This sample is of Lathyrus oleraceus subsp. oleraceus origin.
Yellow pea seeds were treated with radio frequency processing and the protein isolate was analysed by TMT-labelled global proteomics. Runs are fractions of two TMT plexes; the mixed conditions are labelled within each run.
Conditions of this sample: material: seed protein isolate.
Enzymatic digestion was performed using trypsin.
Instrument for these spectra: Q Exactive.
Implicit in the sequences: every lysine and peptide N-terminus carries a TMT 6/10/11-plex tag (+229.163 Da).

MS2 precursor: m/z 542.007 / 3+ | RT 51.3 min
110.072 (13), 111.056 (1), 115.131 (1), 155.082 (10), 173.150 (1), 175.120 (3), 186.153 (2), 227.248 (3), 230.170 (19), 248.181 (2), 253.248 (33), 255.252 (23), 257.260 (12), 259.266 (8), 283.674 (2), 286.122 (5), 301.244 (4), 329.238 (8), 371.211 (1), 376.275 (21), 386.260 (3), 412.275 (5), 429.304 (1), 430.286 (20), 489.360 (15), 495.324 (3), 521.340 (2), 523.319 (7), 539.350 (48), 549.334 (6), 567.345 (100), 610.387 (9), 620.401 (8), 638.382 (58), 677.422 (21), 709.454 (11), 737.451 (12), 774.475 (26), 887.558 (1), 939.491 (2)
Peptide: VTHAVLPGMLK (secure, 99%)
Modified residues: only the fixed ones
Formula: C69[13C]8H132N16[15N]2O17S
Monoisotopic mass: 1622.9948 Da
Intensity explained: 79%
Cleavages seen: 10 of 10
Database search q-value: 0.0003
Neutral mass: 1622.999 Da
Ion assignments: y1 +K (376.275); y2 +L (489.360); y3 +M (620.401); y4 +G (677.422); y5 +P (774.475); y6 +L (887.558); b1 +V (329.238); b2 +T (430.286); b3 +H (567.345); b4 +A (638.382); b5 +V (737.451); b2-H2O (412.275); b3-H2O (549.334); a1 (301.244); a3 (539.350); a4 (610.387); a5 (709.454); int. PG (155.082); int. PGM (286.122); imm. H (110.072); cleaved tag (230.170)